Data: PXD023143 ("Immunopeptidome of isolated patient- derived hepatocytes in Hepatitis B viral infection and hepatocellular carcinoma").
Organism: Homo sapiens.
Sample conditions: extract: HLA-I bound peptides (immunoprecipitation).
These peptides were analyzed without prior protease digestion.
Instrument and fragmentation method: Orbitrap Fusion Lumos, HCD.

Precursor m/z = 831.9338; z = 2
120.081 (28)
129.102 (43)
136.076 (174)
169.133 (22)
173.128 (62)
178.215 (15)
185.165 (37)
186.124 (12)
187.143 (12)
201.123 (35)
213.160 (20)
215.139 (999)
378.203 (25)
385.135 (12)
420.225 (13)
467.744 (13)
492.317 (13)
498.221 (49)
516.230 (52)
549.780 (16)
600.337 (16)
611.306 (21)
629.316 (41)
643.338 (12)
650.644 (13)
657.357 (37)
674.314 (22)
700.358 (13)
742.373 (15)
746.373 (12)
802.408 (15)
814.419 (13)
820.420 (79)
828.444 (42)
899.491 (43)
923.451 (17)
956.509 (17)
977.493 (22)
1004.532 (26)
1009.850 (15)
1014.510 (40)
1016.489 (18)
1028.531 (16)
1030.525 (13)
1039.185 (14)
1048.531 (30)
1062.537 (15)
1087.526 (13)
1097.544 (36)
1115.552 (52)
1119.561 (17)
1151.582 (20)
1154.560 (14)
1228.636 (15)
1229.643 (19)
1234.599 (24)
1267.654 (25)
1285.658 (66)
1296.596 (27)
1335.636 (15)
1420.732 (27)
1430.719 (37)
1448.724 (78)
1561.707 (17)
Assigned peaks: {"215.139": "y2 +PV", "378.203": "y3 +Y", "201.123": "b2 +SI", "516.230": "b5 +EDA", "629.316": "b6 +L", "828.444": "b8 +KA", "899.491": "b9 +A", "1014.510": "b10 +D", "1115.552": "b11 +T", "1228.636": "b12 +I", "1285.658": "b13 +G", "643.338": "b13 2+", "1448.724": "b14 +Y", "746.373": "y7-H2O", "498.221": "b5-H2O", "611.306": "b6-H2O", "1097.544": "b11-H2O", "1267.654": "b13-H2O", "1430.719": "b14-H2O", "173.128": "a2", "1420.732": "a14", "136.076": "immonium Y", "1229.643": "b12 isotope"}
Best match: SIEDALKAADTIGYPV [0.99]
Theoretical neutral mass: 1661.8512 Da
Precursor error: +1.1 ppm
Matched intensity: 70%
Source protein: Carbamoyl-phosphate synthase [ammonia], mitochondrial (CPS1, P31327)
Protein positions: 569-584